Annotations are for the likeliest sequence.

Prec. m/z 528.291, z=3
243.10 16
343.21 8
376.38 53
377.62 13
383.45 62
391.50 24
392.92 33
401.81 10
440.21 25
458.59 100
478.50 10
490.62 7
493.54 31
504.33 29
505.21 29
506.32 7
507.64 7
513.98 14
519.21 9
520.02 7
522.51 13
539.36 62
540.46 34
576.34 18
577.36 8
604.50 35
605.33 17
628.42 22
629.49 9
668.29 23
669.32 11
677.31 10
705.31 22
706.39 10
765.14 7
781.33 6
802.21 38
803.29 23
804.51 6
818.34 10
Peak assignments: y1 +K[TMT6plex] (376.38) | y2 +Y (539.36) | y3 +E (668.29) | y4 +L (781.33) | y4++ (391.50) | b2 +[TMT6plex]-EC[Carbamidomethyl] (519.21) | b5 +PSV (802.21) | b5++ (401.81) | b6++ +L (458.59) | b8++ +EY (604.50) | b4-H2O++ (343.21) | b5-H2O++ (392.92) | b7-H2O++ (513.98) | y3 iso1 (669.32) | b5 iso1 (803.29)
Top candidate: [TMT6plex]-EC[Carbamidomethyl]PSVLEYK[TMT6plex]
Reliability: 0.99
Modifications: a TMT 6/10/11-plex tag on the N-terminus, carbamidomethylation on C2 and a TMT 6/10/11-plex tag on K9; Intensity explained: 51%; Cleavages seen: 5 of 8; Protein: Phosphoserine aminotransferase (PSAT1, Q9Y617); Position in protein: 223-231; Taxon: Homo sapiens; Residues the ladder does not order: E1-C2, P3-V5

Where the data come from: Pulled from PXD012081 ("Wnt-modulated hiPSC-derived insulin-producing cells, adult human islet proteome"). Taxon: Homo sapiens. Experimental condition: run type: fraction series; material: hiPSC-derived pancreatic endocrine cells and adult pancreatic islets (mixed in TMT pool); extract: basic pH reversed-phase peptide fraction. Protein digestion was performed with trypsin. The spectra come from Orbitrap Fusion, and fragmentation was by CID. MS2 resolution: low (0.5 m/z tolerance).